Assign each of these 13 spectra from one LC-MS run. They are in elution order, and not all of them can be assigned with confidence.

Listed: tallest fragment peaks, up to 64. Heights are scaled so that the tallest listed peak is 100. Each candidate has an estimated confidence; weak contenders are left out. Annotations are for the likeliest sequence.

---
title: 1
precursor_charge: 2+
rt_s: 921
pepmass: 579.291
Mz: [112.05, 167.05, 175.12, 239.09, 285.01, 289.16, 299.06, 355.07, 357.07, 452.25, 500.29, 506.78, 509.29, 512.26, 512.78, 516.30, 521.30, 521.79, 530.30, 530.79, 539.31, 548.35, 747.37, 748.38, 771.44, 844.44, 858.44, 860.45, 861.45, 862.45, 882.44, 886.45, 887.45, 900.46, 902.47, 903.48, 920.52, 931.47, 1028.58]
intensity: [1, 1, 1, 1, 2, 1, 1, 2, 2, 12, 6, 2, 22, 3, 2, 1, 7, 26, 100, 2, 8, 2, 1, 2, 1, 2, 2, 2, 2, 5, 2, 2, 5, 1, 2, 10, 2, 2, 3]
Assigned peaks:
  175.12 y1 +R
  289.16 y3 +GG
  548.35 b2 +[TMTpro]-SR
  512.26 y6-H3PO4
  771.44 b5-H3PO4
  530.30 p-H3PO4 2+
Leading candidate: [TMTpro]-SRPGS[Phospho]GGR
Assignment confidence: 85%

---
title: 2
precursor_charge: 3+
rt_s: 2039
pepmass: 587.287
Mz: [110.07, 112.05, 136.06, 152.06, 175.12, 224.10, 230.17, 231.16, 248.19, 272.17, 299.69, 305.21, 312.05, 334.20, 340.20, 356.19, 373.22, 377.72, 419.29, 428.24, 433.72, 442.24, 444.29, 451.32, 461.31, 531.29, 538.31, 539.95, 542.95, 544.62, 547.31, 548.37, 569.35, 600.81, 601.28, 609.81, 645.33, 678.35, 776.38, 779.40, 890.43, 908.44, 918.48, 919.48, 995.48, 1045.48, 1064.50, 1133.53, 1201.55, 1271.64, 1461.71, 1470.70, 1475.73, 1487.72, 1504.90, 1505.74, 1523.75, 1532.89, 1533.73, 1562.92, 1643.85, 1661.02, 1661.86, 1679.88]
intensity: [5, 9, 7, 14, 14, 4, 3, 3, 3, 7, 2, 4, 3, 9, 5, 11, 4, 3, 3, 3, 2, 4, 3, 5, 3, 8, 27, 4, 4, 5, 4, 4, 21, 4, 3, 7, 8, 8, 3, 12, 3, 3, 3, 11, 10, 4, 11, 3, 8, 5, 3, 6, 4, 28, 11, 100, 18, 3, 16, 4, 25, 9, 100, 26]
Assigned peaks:
  175.12 y1 +R
  373.22 y3 +PT
  531.29 y5 +SA
  678.35 y6 +F
  779.40 y7 +T
  908.44 y8 +E
  995.48 y9 +S
  461.31 b1 +[TMTpro]-R
  231.16 b1 2+
  299.69 b2 2+ +H
  356.19 y3-NH3
  890.43 y8-H2O
  1201.55 y11-H3PO4
  601.28 y11-H3PO4 2+
  334.20 b3-H3PO4 2+
  377.72 b4-H3PO4 2+
  442.24 b5-H3PO4 2+
  609.81 b8-H3PO4 2+
  645.33 b9-H3PO4 2+
  110.07 immonium H
  305.21 cleaved tag
Leading candidate: [TMTpro]-RHS[Phospho]SETFSAPTR
Assignment confidence: 98%

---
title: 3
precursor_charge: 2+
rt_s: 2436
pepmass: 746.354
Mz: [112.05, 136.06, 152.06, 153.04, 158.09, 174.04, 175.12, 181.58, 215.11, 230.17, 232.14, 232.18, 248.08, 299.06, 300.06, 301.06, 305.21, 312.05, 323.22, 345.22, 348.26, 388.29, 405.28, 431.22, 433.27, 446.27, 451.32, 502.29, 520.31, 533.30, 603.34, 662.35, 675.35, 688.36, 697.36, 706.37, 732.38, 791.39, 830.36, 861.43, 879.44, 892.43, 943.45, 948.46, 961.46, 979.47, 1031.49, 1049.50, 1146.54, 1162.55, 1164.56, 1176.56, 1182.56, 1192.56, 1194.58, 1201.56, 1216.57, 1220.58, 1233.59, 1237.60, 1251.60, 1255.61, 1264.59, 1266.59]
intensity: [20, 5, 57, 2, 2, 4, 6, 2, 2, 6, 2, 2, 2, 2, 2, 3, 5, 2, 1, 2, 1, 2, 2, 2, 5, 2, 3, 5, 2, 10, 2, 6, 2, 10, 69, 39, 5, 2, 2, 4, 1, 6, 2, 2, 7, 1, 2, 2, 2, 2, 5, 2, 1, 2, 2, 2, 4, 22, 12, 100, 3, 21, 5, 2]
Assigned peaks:
  175.12 y1 +R
  232.14 y2 +G
  345.22 y3 +I
  446.27 y4 +T
  533.30 y5 +S
  662.35 y6 +E
  791.39 y7 +E
  892.43 y8 +T
  433.27 b1 +[TMTpro]-Q
  830.36 b4 +S[Phospho]TE
  158.09 y1-NH3
  215.11 y2-NH3
  961.46 y9-H3PO4
  502.29 b2-H3PO4
  603.34 b3-H3PO4
  732.38 b4-H3PO4
  861.43 b5-H3PO4
  948.46 b6-H3PO4
  1049.50 b7-H3PO4
  405.28 a1
  697.36 p-H3PO4 2+
  305.21 cleaved tag
Leading candidate: [TMTpro]-QS[Phospho]TEESTIGR
Assignment confidence: 90%
Next best: [TMTpro]-QST[Phospho]EESTIGR, 10%
Too few site-determining ions to place the modification firmly.

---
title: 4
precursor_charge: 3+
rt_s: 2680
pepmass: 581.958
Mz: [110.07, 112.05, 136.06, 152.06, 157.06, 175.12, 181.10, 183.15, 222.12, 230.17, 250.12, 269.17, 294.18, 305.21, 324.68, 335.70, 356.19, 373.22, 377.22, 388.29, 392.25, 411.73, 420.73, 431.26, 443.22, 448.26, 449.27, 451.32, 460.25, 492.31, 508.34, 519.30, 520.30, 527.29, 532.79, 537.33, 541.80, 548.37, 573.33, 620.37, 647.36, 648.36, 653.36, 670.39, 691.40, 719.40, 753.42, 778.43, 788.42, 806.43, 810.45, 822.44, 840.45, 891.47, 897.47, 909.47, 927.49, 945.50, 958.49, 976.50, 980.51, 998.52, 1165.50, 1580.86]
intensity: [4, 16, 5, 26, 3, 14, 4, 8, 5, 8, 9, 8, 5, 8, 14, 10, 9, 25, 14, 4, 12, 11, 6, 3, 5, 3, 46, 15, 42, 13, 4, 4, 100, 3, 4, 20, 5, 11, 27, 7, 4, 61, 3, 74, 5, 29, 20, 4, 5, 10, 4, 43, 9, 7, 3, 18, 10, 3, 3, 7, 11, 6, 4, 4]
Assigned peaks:
  175.12 y1 +R
  373.22 y3 +PT
  460.25 y4 +S
  573.33 y5 +L
  670.39 y6 +P
  335.70 y6 2+
  392.25 b1 +[TMTpro]-S
  449.27 b2 +G
  520.30 b3 +A
  648.36 b4 +Q
  719.40 b5 +A
  806.43 b6 +S
  356.19 y3-NH3
  443.22 y4-NH3
  653.36 y6-NH3
  753.42 y7-H3PO4
  377.22 y7-H3PO4 2+
  840.45 y8-H3PO4
  420.73 y8-H3PO4 2+
  927.49 y9-H3PO4
  998.52 y10-H3PO4
  431.26 b2-H2O
  788.42 b6-H2O
  976.50 b8-H3PO4
  492.31 a3
  620.37 a4
  691.40 a5
  778.43 a6
  305.21 cleaved tag
Leading candidate: [TMTpro]-SGAQASST[Phospho]PLSPTR
Assignment confidence: 99%

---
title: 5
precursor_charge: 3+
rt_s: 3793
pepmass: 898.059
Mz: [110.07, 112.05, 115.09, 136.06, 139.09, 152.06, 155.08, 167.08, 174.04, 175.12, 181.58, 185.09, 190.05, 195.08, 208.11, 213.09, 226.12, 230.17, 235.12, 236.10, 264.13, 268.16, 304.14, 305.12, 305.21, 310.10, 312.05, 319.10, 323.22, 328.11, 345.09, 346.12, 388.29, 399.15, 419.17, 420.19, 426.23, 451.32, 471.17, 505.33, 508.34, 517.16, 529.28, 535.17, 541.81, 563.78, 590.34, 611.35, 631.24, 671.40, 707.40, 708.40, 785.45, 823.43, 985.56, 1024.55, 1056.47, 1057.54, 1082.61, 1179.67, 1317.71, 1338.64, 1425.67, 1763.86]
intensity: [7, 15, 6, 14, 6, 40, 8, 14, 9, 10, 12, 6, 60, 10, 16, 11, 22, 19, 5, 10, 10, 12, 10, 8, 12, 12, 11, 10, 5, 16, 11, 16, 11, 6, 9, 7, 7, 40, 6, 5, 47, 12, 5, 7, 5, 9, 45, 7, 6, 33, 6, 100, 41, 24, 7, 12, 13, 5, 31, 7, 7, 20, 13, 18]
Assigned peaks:
  451.32 y1 +K[TMTpro]
  611.35 y2 +C[Carbamidomethyl]
  708.40 y3 +P
  823.43 y4 +D
  1057.54 y6 +PH
  529.28 y6 2+
  190.05 b1 +[Acetyl]-M[Oxidation]
  319.10 b2 +E
  535.17 b4 +TD
  563.78 y7-H3PO4 2+
  1338.64 y9-H3PO4
  1425.67 y10-H3PO4
  1763.86 y14-H3PO4
  471.17 b4-CH4SO
  517.16 b4-H2O
  268.16 int. PGL
  328.11 int. ETD-H2O
  346.12 int. ETD
  426.23 int. PGLAS
  110.07 immonium H
  305.21 cleaved tag
Leading candidate: [Acetyl]-M[Oxidation]ETDAPQPGLASPDS[Phospho]PHDPC[Carbamidomethyl]K[TMTpro]
Assignment confidence: 99%

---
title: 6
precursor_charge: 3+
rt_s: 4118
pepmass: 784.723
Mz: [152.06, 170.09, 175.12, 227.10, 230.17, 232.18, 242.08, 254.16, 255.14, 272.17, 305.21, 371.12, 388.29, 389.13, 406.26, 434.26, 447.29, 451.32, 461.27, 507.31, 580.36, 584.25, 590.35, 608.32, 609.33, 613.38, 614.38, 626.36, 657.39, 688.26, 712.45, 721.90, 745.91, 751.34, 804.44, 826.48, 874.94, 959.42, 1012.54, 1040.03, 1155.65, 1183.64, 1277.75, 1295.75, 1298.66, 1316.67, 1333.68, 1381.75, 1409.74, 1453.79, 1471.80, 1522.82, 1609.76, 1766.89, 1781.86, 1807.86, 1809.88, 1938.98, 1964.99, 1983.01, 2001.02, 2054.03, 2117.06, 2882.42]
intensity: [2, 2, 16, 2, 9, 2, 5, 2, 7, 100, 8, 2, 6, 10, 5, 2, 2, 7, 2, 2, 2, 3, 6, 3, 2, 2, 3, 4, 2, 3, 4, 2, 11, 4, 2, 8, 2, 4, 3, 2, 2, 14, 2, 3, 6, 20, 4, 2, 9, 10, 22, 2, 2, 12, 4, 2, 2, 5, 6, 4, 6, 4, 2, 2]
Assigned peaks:
  175.12 y1 +R
  272.17 y2 +P
  959.42 y8
  406.26 b1 +[TMTpro]-T
  507.31 b2 +T
  254.16 y2-H2O
  255.14 y2-NH3
  590.35 b3-H3PO4
  1295.75 b6-H3PO4
  1983.01 b12-H3PO4
  688.26 int. PTMQDD
  305.21 cleaved tag
Leading candidate: [TMTpro]-TTT[Phospho]WSK[TMTpro]PTMQDDPR
Assignment confidence: 50%
Next best: [TMTpro]-TTTWS[Phospho]K[TMTpro]PTMQDDPR, 30%; [TMTpro]-TT[Phospho]TWSK[TMTpro]PTMQDDPR, 10%; [TMTpro]-TTTWSK[TMTpro]PT[Phospho]MQDDPR, 5%
Too few site-determining ions to place the modification firmly.

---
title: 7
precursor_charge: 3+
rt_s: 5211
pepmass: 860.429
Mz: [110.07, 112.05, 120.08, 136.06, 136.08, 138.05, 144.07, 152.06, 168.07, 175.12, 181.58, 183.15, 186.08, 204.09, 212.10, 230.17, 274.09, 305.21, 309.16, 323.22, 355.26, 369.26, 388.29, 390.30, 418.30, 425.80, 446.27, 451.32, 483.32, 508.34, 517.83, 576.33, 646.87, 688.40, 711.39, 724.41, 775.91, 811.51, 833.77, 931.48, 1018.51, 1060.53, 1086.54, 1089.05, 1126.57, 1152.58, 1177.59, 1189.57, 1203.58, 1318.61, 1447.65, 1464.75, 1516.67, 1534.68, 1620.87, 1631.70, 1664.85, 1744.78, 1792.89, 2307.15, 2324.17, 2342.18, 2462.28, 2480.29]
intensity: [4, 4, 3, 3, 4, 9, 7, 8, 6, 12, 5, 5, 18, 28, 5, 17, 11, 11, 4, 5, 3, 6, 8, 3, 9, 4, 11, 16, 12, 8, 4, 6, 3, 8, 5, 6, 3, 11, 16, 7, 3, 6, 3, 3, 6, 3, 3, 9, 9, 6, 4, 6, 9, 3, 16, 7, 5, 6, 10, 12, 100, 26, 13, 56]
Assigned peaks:
  175.12 y1 +R
  446.27 y4 +ALS
  688.40 y6 +LE
  931.48 y8 +NE
  1060.53 y9 +E
  1189.57 y10 +E
  1318.61 y11 +E
  1447.65 y12 +E
  369.26 b1 2+ +[TMTpro]-K[TMTpro]
  425.80 b2 2+ +I
  483.32 b3 2+ +D
  1516.67 y13-H3PO4
  1631.70 y14-H3PO4
  1744.78 y15-H3PO4
  517.83 b4-H3PO4 2+
  646.87 b6-H3PO4 2+
  711.39 b7-H3PO4 2+
  775.91 b8-H3PO4 2+
  1664.85 b9-H3PO4
  1018.51 b12-H3PO4 2+
  305.21 cleaved tag
Leading candidate: [TMTpro]-K[TMTpro]IDS[Phospho]EEEENELEALSR
Assignment confidence: 99%

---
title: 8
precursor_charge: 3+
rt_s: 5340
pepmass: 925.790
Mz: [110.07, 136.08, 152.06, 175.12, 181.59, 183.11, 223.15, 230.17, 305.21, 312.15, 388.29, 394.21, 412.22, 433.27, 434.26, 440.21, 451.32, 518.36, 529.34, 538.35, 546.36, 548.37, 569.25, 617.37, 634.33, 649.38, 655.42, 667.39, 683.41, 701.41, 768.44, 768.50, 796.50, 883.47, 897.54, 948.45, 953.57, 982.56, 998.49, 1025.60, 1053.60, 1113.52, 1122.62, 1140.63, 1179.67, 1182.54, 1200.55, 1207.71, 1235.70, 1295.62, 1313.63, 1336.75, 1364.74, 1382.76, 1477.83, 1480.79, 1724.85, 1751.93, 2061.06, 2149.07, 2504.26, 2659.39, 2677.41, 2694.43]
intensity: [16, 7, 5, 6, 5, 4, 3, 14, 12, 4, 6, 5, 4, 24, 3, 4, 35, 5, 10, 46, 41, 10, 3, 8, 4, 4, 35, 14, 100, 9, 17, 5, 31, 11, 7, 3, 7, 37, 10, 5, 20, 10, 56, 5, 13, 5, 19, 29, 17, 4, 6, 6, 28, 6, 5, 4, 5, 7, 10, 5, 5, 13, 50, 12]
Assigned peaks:
  451.32 y1 +K[TMTpro]
  538.35 y2 +S
  667.39 y3 +E
  768.44 y4 +T
  883.47 y5 +D
  998.49 y6 +D
  1113.52 y7 +D
  433.27 b1 +[TMTpro]-Q
  546.36 b2 +L
  683.41 b3 +H
  796.50 b4 +I
  982.56 b6 +EG
  1053.60 b7 +A
  1140.63 b8 +S
  1382.76 b10 +LE
  649.38 y3-H2O
  1182.54 y8-H3PO4
  1295.62 y9-H3PO4
  1122.62 b8-H2O
  1235.70 b9-H2O
  1364.74 b10-H2O
  1477.83 b11-H2O
  518.36 a2
  655.42 a3
  768.50 a4
  1025.60 a7
  110.07 immonium H
  305.21 cleaved tag
Leading candidate: [TMTpro]-QLHIEGASLELS[Phospho]DDDTESK[TMTpro]
Assignment confidence: 50%
Next best: [TMTpro]-QLHIEGAS[Phospho]LELSDDDTESK[TMTpro], 50%
Too few site-determining ions to place the modification firmly.

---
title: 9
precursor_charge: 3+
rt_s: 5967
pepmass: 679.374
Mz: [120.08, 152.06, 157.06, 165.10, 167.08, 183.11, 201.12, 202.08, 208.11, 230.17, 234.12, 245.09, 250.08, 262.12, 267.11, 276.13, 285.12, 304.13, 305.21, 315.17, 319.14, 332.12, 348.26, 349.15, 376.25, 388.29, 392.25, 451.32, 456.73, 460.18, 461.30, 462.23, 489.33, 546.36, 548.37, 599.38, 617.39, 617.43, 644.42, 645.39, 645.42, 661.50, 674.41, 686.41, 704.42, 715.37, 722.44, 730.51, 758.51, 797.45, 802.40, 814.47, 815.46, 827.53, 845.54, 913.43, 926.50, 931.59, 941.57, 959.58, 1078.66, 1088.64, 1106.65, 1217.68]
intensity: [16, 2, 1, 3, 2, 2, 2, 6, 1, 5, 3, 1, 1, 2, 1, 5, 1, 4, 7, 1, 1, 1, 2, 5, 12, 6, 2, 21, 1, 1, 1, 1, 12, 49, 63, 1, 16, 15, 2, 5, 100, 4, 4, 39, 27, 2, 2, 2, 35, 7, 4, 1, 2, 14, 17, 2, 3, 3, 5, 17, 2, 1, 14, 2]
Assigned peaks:
  451.32 y1 +K[TMTpro]
  548.37 y2 +P
  715.37 y3 +S[Phospho]
  802.40 y4 +S
  376.25 b1 +[TMTpro]-A
  489.33 b2 +L
  546.36 b3 +G
  645.42 b4 +V
  758.51 b5 +I
  845.54 b6 +S
  959.58 b7 +N
  1106.65 b8 +F
  617.39 y3-H3PO4
  704.42 y4-H3PO4
  913.43 y5-NH3
  456.73 y5-H2O 2+
  827.53 b6-H2O
  941.57 b7-H2O
  1088.64 b8-H2O
  1217.68 b9-NH3
  348.26 a1
  617.43 a4
  730.51 a5
  931.59 a7
  1078.66 a8
  183.11 int. IS-H2O
  201.12 int. IS
  202.08 int. SN
  234.12 int. NF-CO
  262.12 int. NF
  276.13 int. FQ
  315.17 int. ISN
  349.15 int. SNF
  462.23 int. ISNF
  120.08 immonium F
  305.21 cleaved tag
Leading candidate: [TMTpro]-ALGVISNFQSS[Phospho]PK[TMTpro]
Assignment confidence: 99%

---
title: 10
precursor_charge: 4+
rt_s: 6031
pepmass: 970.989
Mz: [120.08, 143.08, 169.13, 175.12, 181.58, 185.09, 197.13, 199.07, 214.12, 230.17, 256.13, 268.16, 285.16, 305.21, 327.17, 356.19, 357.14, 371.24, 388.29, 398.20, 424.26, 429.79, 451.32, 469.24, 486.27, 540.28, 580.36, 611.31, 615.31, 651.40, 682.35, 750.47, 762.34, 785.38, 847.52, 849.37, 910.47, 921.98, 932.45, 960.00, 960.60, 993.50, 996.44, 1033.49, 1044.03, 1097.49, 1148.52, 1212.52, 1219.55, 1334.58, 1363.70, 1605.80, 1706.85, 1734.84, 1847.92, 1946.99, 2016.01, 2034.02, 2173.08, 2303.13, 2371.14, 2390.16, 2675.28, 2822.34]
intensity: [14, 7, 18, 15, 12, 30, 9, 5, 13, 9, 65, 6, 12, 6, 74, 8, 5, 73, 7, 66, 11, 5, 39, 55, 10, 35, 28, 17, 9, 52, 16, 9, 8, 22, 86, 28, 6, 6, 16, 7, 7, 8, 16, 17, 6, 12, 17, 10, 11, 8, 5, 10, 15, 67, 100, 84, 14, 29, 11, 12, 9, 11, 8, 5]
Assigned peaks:
  451.32 y1 +K[TMTpro]
  580.36 y2 +E
  651.40 y3 +A
  750.47 y4 +V
  847.52 y5 +P
  424.26 y5 2+
  960.60 y6 +L
  2390.16 y19
  993.50 b6
  1363.70 b9 +RVD
  682.35 b9 2+
  1605.80 b11 +QN
  1734.84 b12 +E
  1847.92 b13 +L
  1946.99 b14 +V
  2016.01 b15-H3PO4
  1044.03 b16-H3PO4 2+
  2303.13 b18-H3PO4
  1706.85 a12
  169.13 int. PV-CO
  197.13 int. PV
  268.16 int. PVA
  120.08 immonium F
  305.21 cleaved tag
Leading candidate: [TMTpro]-TTEELDRVDQNELVS[Phospho]ASESQTGFLPVAEK[TMTpro]
Assignment confidence: 98%

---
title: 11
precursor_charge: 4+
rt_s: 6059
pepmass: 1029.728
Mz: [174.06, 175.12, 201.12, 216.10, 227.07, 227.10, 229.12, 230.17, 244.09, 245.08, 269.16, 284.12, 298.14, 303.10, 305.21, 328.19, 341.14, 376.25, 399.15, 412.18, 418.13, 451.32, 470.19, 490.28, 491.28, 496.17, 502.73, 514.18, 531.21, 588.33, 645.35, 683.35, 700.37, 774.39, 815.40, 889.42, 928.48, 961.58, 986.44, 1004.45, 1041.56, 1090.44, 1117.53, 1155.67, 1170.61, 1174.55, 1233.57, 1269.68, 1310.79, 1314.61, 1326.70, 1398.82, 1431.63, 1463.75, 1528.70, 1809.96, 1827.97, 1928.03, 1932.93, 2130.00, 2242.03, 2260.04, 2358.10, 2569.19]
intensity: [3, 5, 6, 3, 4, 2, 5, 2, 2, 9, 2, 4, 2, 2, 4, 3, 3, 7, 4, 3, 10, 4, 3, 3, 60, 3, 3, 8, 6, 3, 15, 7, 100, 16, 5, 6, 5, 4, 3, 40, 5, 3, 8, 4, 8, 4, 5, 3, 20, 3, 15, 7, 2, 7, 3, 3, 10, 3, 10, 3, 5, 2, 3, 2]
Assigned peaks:
  175.12 y1 +R
  700.37 y6
  815.40 y7 +D
  928.48 y8 +L
  1041.56 y9 +L
  1170.61 y10 +E
  1269.68 y11 +V
  1326.70 y12 +G
  1463.75 y13 +H
  1932.93 y17
  376.25 b1 +[TMTpro]-A
  491.28 b2 +D
  588.33 b3 +P
  645.35 b4 +G
  774.39 b5 +E
  889.42 b6 +D
  1004.45 b7 +D
  1117.53 b8 +L
  1174.55 b9 +G
  683.35 y6-NH3
  2260.04 y20-H2O
  986.44 b7-H2O
  1314.61 b11-H3PO4
  1528.70 b13-H3PO4
  201.12 int. SI
  216.10 int. EN-CO
  227.07 int. ED-H2O
  227.10 int. EP
  229.12 int. DL
  244.09 int. EN
  245.08 int. ED
  284.12 int. PGE
  328.19 int. VDI
  341.14 int. PEN
  399.15 int. DPGE
  470.19 int. EPEN
  514.18 int. PGEDD
  305.21 cleaved tag
Leading candidate: [TMTpro]-ADPGEDDLGGT[Phospho]VDIVESEPENEHGVELLDPNNSIR
Assignment confidence: 80%
Next best: [TMTpro]-ADPGEDDLGGTVDIVES[Phospho]EPENEHGVELLDPNNSIR, 20%
Too few site-determining ions to place the modification firmly.

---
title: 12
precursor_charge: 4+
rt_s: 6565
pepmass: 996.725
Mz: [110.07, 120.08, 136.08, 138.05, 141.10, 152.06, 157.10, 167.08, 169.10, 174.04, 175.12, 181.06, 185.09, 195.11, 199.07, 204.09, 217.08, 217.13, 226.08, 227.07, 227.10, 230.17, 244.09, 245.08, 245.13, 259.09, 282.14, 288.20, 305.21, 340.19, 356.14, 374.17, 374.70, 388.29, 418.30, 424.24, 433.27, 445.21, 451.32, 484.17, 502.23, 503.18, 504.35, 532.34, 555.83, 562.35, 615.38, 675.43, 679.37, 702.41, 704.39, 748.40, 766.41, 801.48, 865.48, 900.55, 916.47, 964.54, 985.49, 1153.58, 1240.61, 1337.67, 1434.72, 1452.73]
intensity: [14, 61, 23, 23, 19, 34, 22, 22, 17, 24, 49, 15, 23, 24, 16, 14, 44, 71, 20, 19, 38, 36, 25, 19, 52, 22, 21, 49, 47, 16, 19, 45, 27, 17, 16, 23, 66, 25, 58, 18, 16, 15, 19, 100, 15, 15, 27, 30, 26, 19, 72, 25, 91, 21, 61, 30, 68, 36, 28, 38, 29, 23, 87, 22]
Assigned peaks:
  175.12 y1 +R
  288.20 y2 +L
  704.39 y6
  916.47 y8 +PD
  433.27 b1 +[TMTpro]-Q
  532.34 b2 +V
  679.37 b3 +M[Oxidation]
  766.41 b4 +S
  865.48 b5 +V
  964.54 b6 +V
  985.49 y9-H3PO4
  1153.58 y11-H3PO4
  1240.61 y12-H3PO4
  1337.67 y13-H3PO4
  1434.72 y14-H3PO4
  615.38 b3-CH4SO
  702.41 b4-CH4SO
  748.40 b4-H2O
  801.48 b5-CH4SO
  900.55 b6-CH4SO
  504.35 a2
  141.10 int. PA-CO
  157.10 int. GV
  167.08 int. PS-H2O
  169.10 int. PA
  185.09 int. PS
  195.11 int. PP
  199.07 int. ES-H2O
  217.08 int. ES
  217.13 int. PF-CO
  227.07 int. DE-H2O
  227.10 int. EP
  244.09 int. QD
  245.08 int. DE
  245.13 int. PF
  259.09 int. EE
  282.14 int. PPS
  374.17 int. PFE
  445.21 int. PFEA
  502.23 int. PFEAG
  120.08 immonium F
  305.21 cleaved tag
Leading candidate: [TMTpro]-QVM[Oxidation]SVVQDEESGLPFEAGVEPPSPAS[Phospho]PDSVTELR
Assignment confidence: 90%

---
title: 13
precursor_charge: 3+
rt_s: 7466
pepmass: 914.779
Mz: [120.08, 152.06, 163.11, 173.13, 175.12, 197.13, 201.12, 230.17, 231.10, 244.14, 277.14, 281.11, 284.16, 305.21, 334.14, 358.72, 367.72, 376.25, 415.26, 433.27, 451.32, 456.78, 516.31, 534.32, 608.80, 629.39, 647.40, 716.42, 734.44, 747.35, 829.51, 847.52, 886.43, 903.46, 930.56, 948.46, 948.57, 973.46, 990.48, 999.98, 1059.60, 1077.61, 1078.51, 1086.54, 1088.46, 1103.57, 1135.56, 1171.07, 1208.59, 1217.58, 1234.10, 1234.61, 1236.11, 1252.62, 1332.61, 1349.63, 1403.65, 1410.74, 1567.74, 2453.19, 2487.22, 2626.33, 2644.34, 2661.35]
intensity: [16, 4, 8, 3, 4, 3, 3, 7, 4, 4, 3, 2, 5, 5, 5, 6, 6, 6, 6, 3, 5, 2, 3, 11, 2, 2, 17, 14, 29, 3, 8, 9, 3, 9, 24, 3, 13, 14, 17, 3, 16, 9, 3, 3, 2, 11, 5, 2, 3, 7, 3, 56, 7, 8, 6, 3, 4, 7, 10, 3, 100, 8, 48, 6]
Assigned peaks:
  175.12 y1 +R
  1088.46 y10
  376.25 b1 +[TMTpro]-A
  433.27 b2 +G
  534.32 b3 +T
  647.40 b4 +L
  734.44 b5 +S
  847.52 b6 +I
  948.57 b7 +T
  1077.61 b8 +E
  1410.74 b11 +FAD
  244.14 y2-H3PO4
  903.46 y9-H3PO4
  990.48 y10-H3PO4
  1103.57 y11-H3PO4
  1234.61 y12-H3PO4
  1349.63 y13-H3PO4
  1567.74 y15-H3PO4
  415.26 b2-H2O
  516.31 b3-H2O
  629.39 b4-H2O
  716.42 b5-H2O
  829.51 b6-H2O
  930.56 b7-H2O
  1059.60 b8-H2O
  173.13 int. LS-CO
  201.12 int. LS
  231.10 int. TE
  334.14 int. FAD
  120.08 immonium F
  305.21 cleaved tag
Leading candidate: [TMTpro]-AGTLSITEFADMLSGNAGGFRS[Phospho]R
Assignment confidence: 98%

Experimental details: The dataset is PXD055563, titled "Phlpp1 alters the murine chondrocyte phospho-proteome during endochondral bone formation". The sample material stems from Mus musculus. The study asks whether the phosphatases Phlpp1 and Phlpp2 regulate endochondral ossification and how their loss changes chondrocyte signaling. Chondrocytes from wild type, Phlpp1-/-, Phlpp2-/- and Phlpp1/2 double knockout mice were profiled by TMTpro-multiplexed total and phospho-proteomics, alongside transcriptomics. Sample conditions: material: chondrocytes; extract: phosphopeptide enriched (Fe-NTA); fraction: 01. Digestion: trypsin. Run on Orbitrap Fusion Lumos.